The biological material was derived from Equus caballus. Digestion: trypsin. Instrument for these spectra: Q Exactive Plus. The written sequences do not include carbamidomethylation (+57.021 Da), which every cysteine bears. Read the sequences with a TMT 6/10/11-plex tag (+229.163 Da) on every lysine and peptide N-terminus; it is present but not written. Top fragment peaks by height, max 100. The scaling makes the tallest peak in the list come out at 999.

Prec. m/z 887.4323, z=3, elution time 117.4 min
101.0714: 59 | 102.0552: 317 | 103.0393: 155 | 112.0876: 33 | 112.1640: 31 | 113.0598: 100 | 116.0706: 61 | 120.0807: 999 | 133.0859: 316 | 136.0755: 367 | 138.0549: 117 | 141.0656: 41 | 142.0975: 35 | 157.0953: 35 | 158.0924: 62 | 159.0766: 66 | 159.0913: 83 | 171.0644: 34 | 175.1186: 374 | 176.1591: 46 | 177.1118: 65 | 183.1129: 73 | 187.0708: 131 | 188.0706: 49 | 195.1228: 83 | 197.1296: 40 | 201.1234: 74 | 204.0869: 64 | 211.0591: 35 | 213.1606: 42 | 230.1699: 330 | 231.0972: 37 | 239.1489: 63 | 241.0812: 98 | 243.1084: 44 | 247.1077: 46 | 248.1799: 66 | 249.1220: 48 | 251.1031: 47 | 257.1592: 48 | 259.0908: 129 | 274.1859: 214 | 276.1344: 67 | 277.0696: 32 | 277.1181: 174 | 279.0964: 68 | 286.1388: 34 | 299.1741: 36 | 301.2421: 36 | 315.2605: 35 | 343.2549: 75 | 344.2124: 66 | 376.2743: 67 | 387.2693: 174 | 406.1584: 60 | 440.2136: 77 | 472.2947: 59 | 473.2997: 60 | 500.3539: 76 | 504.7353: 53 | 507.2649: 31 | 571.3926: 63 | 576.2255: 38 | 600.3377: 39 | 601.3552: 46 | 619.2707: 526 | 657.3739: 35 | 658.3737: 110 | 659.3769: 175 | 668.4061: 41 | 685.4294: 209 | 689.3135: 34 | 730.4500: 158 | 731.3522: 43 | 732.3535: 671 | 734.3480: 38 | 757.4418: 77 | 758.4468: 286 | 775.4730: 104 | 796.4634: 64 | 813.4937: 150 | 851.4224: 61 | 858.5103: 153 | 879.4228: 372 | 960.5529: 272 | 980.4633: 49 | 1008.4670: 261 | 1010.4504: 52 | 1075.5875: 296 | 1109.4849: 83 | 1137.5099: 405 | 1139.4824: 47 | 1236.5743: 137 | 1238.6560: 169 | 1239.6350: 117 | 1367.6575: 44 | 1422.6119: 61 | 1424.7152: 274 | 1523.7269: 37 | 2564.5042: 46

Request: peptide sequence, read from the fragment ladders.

With a charge of 3+, the precursor at m/z 887.4323 amounts to 2659.275 Da as a neutral molecule.

y ions read from the C-terminal end; the starting point is water plus a proton (19.018):
y1 175.1186: +156.1008 = R
y2 274.1859: +99.0673 = V
y3 387.2693: +113.0834 = L/I
y4 500.3539: +113.0846 = L/I
y5 571.3926: +71.0387 = A
y6 685.4294: +114.0368 = N
y7 813.4937: +128.0643 = Q
y8 960.5529: +147.0592 = F
y9 1075.5875: +115.0346 = D
y10 1238.6560: +163.0685 = Y
y12 1424.7152: +186.0592 = a gap that may be A + D, or E + G (this step gives no order)
Remainder from the last y ion to MH+: 1235.57 = an open gap

b ladder, starting at 1.007 for a proton, read from the N-terminus:
b1 344.2124: +343.2051 = N with the terminal +229.16
b3 619.2707: +275.0583 = a gap that may be C(+57.02) + D (this step gives no order)
b4 732.3535: +113.0828 = L/I
b5 879.4228: +147.0693 = F
b6 1008.4670: +129.0442 = E
b7 1137.5099: +129.0429 = E
b8 1236.5743: +99.0644 = V

That gives N{275.0583}LFEEV{186.0592}YDFQNALLVR; these steps do not settle the rest. Read L as L or I.

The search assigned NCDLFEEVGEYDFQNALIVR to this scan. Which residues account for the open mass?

C[Carbamidomethyl]D weighs 275.058, for the gap of 275.0583.
GE weighs 186.064, for the gap of 186.0592.
Calculated mass 2659.279 Da; observed 2659.275 Da.

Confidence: near certain
Peaks accounted for: imm. F 120.0807, b4 732.3535, b3 619.2707, b7 1137.5099, y1 175.1186, b5 879.4228, imm. Y 136.0755, whole tag 230.1699, imm. E 102.0552, y9 1075.5875, y12 1424.7152, y8 960.5529, b6 1008.4670, y2 274.1859, y6 685.4294, y3 387.2693, int. FE 277.1181, y10 1238.6560, y7 813.4937, b8 1236.5743, int. GE 187.0708, int. EE 259.0908, int. EE-H2O 241.0812, y4 500.3539, int. YD 279.0964, int. FQ 276.1344, b1 344.2124, int. GE-CO 159.0766, y7-NH3 796.4634, y5 571.3926, y1-NH3 158.0924, a5 851.4224, int. FEE 406.1584, imm. Q 101.0714, a6 980.4633, y2-NH3 257.1592, int. FE-CO 249.1220, int. YD-CO 251.1031, int. QN 243.1084, int. IV 213.1606, y6-NH3 668.4061, int. EE-CO 231.0972, int. VG 157.0953, int. EVG 286.1388, imm. R-NH3 112.0876